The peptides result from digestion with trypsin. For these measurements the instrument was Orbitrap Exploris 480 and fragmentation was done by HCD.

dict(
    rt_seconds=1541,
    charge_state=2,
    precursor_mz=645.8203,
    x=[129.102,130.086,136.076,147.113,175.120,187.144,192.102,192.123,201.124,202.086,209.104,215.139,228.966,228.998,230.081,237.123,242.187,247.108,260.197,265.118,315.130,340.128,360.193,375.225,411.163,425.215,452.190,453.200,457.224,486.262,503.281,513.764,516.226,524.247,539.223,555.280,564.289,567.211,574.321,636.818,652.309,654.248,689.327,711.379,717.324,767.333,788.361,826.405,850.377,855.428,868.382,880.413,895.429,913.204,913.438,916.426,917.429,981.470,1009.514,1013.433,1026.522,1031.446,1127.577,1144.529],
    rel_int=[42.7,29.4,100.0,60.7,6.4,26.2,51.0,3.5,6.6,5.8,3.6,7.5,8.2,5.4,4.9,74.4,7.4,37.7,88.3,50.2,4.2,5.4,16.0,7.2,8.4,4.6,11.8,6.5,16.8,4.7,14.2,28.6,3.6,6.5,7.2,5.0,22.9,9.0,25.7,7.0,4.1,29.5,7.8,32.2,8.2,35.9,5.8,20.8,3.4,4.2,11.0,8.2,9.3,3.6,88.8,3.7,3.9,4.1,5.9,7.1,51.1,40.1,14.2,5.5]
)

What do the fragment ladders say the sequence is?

Neutral mass 1289.626 Da (precursor m/z 645.8203, 2+).

Reading the y ions from the C-terminus, with water plus a proton (19.018) as the start:
y1 147.113: +128.095 = K
y2 260.197: +113.084 = L/I
y3 375.225: +115.028 = D
y4 503.281: +128.056 = Q
y5 574.321: +71.040 = A
y6 711.379: +137.058 = H
y7 826.405: +115.026 = D
y8 913.438: +87.033 = S
y9 1026.522: +113.084 = L/I
y10 1127.577: +101.055 = T
Remaining mass between the last y ion and MH+: 163.06 = Y

With a proton (1.007) as the starting point, the b ladder from the N-terminus reads:
b2 265.118: +264.111 = a gap that could be T + Y
b ion 717.324: +452.206 = an unresolved gap
b ion 788.361: +71.037 = A
b ion 916.426: +128.065 = Q
b ion 1031.446: +115.020 = D
b ion 1144.529: +113.083 = L/I
Gap between the last b ion and the whole peptide (MH+, less water): 128.09 = K

The match is the peptide YTISDHAQDLK. Its calculated mass is 1289.625 Da. These steps cannot tell L from I.

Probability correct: 0.99
Peak annotations: Imm-Y 136.08; y8 913.44; y2 260.20; a2 237.12; y1 147.11; y9 1026.52; b2 265.12; y1-H2O 129.10; b9 1031.45; b2-H2O 247.11; y6 711.38; y1-NH3 130.09; y9²⁺ 513.76; int. TI-CO 187.14; y5 574.32; y10²⁺ 564.29; y7 826.41; y8²⁺ 457.22; b3-H2O 360.19; y4 503.28; y10 1127.58; int. DHAQ 452.19; y8-H2O 895.43; int. SDHA 411.16; b6 717.32; a6 689.33; int. TI 215.14; y2-H2O 242.19; y3 375.23; b9-H2O 1013.43; parent-H2O²⁺ 636.82; int. IS 201.12; b7 788.36; b10 1144.53; int. SDH 340.13; y10-H2O²⁺ 555.28; y4-NH3 486.26; int. AQD 315.13; b8 iso1 917.43; b8 916.43; b9²⁺ 516.23; int. HA 209.10